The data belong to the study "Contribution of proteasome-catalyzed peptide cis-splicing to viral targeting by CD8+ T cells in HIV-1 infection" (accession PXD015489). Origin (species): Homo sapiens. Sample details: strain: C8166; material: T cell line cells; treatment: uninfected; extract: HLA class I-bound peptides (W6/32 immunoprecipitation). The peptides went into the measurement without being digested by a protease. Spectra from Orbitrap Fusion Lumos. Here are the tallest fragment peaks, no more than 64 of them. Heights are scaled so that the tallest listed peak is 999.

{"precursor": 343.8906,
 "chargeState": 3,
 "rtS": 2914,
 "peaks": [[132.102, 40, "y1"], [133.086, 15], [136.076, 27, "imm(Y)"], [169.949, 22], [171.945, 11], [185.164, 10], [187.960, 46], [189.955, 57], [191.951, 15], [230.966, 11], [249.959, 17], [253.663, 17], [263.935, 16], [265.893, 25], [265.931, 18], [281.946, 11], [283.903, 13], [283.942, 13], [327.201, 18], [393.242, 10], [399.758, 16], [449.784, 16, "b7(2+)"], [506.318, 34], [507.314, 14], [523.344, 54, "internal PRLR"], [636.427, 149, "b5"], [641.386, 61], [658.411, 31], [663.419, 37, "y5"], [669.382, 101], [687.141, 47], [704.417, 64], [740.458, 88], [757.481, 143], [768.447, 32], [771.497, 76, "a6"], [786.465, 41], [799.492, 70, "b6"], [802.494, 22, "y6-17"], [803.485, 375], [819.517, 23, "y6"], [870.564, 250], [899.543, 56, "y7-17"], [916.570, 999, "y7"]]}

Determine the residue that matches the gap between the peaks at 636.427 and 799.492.
Peak-to-peak difference 163.065; matches tyrosine (Y), residue mass 163.063.

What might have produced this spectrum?
LPRLRYVL
Certainty: almost certain
Also possible: none close

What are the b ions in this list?
b5, b6 and b7.

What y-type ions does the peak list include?
y1, y5, y6 and y7.

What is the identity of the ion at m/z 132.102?
m/z 132.102: y1, the last residue (L), charge 1+.